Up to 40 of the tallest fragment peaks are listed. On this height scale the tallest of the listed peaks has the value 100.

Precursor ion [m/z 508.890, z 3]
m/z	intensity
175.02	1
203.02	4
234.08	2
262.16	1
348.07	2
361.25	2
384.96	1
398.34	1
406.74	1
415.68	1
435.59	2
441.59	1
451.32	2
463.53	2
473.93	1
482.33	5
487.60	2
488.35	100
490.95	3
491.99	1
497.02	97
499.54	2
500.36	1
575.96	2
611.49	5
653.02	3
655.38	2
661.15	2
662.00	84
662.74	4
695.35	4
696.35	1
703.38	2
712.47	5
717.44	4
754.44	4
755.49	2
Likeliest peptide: TTTASHAC[+57.0215]PFC[+57.0215]SGK [secure, 99%]
Mods: carbamidomethylation on C8 and carbamidomethylation on C11
Molecular formula: C62H97N19O22S2
Cleavages seen: 4 of 13
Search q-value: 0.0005
Protein match: Uncharacterized protein YuiA (yuiA, O32110)
Residues: 5-18
Observed mass: 1523.648 Da
Specificity: one end was not made by the enzyme
Interpreted peaks:
- 203.02: b2+
- 611.49: y11++
- 662.00: y12++
- 695.35: y6+
- 696.35: y6+ iso1
- 712.47: y13++

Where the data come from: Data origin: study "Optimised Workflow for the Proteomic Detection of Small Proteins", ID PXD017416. Sampled organism(s): Bacillus subtilis subsp. subtilis str. 168. The sample: strain: 168 trp+; material: cells (intracellular proteins); extract: Lys-C digest; method: LTQ Orbitrap Elite, CID. Fragmentation mode: CID. Fragment masses are of low resolution, good to about 0.5 m/z.